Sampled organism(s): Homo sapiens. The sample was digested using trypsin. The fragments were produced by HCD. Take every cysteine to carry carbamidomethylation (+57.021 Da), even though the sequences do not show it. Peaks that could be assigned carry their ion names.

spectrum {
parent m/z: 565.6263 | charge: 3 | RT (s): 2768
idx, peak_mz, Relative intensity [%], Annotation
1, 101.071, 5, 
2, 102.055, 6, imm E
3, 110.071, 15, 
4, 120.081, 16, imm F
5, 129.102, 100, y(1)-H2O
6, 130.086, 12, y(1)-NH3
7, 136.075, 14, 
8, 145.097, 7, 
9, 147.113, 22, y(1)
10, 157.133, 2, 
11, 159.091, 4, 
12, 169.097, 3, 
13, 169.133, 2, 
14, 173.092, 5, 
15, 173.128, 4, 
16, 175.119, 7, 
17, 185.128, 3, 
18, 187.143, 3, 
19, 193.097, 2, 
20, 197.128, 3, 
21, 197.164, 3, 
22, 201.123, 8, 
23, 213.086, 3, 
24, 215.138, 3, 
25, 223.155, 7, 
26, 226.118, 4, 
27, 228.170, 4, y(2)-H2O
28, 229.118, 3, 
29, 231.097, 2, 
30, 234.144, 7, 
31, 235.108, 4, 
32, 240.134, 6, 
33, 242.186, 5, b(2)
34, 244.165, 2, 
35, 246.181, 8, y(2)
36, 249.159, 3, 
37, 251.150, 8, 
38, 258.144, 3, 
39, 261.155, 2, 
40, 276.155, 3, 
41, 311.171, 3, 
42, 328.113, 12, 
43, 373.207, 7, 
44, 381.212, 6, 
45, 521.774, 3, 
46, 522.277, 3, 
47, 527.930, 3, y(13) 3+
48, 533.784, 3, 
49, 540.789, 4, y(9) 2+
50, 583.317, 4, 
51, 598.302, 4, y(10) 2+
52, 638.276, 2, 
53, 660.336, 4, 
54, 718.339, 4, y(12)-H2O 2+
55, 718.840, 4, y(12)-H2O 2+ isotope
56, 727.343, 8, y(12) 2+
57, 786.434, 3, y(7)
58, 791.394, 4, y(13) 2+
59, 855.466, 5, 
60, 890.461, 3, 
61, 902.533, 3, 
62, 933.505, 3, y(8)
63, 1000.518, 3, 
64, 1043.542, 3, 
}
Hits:
#1 LKEEN[+0.9840]FFGPKEEVK | 0.99
Modified residues: deamidation on N5
Chemical formula: C78H119N17O25
Calculated mass: 1693.8563 Da
Error: +0.5 ppm
Backbone bonds with an ion: 8 of 13
Source protein: Insulin-like growth factor 2 mRNA-binding protein 1 (IGF2BP1, Q9NZI8)
Location: 474-487
Species: Homo sapiens
Measured neutral mass: 1693.857 Da